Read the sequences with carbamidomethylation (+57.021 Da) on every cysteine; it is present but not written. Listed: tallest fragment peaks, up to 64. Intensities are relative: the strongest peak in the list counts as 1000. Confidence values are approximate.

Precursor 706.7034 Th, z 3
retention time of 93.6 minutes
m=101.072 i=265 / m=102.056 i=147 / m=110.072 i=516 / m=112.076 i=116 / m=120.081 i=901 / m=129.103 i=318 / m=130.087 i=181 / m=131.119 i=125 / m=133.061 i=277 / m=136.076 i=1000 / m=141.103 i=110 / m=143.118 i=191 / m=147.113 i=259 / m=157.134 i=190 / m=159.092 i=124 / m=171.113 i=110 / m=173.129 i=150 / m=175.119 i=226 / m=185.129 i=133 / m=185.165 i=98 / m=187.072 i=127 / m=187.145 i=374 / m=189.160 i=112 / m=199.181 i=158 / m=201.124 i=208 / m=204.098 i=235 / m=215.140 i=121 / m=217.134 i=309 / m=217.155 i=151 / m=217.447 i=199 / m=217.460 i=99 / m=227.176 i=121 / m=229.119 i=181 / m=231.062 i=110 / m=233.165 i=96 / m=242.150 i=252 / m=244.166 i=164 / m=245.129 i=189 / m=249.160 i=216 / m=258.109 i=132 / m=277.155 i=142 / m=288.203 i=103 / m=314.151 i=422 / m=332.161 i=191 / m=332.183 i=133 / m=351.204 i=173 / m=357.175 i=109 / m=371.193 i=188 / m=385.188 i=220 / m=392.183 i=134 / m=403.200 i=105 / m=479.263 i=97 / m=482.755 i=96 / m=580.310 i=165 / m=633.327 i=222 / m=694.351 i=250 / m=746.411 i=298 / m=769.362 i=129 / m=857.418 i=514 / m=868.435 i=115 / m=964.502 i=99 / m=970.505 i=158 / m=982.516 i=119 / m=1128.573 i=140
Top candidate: IQEVYIPFSAIYNTQGFK
Confidence: 0.99
Lower-ranked matches: none close
Elemental formula: C101H148N22O28 | Calculated mass: 2117.0833 Da | Mass error: +2.4 ppm | Intensity explained: 50% | Protein's organism: Homo sapiens | Precursor neutral mass: 2117.088 Da | Order not shown by the fragments: I1-Q2, V4-Y5, P7-F8, S9-A10, G16-F17
Peak assignments: immonium Y = 136.076; immonium F = 120.081; y7 = 857.418; internal PFS-H2O = 314.151; y1-H2O = 129.103; b6 = 746.411; immonium Q = 101.072; y1 = 147.113; b2 = 242.150; y6 = 694.351; b5 = 633.327; internal PFS = 332.161; b3 = 371.193; y1-NH3 = 130.087; y3 = 351.204; y5 = 580.310; y8 = 970.505; immonium E = 102.056; y2-NH3 = 277.155; y10 = 1128.573; internal EVY = 392.183; internal QEV = 357.175; internal PFSA = 403.200; y4 = 479.263

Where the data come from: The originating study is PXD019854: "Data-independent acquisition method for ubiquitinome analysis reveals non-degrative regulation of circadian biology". Derived from Homo sapiens. Cleaved with trypsin. Setup: Q Exactive, HCD.